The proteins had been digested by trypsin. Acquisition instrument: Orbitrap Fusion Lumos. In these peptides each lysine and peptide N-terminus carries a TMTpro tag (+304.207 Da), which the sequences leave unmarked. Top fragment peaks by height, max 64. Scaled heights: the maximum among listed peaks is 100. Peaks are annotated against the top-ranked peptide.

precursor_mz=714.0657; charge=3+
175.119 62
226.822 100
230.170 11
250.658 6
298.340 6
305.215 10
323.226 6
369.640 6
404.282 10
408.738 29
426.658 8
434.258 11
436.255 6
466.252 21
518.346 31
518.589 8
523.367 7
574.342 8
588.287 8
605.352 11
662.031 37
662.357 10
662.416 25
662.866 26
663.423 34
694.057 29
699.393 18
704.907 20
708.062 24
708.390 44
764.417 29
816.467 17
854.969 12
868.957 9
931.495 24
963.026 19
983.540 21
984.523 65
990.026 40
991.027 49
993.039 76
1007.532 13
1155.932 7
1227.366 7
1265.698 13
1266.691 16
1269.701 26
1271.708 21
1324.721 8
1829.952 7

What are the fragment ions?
[(175.119, "y1"), (305.215, "whole tag"), (404.282, "b1"), (408.738, "y7^2"), (466.252, "y8^2"), (574.342, "y5"), (588.287, "y10^2"), (605.352, "b5^2"), (662.866, "b6^2"), (708.062, "precursor-H2O^3"), (708.390, "precursor-NH3^3"), (816.467, "y7"), (854.969, "b10^2"), (868.957, "y12^2"), (931.495, "y8"), (983.540, "b12^2"), (1324.721, "b6")]

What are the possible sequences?
VKEEDDIEAATRR - 99%

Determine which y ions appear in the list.
y1, y5, y7, y8, y10 and y12.

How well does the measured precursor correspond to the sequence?
Calculated m/z: 714.0666; error: -1.3 ppm.

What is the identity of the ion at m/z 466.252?
The peak at m/z 466.252 comes from y8^2, that is, the last 8 residues (DIEAATRR), charge 2+.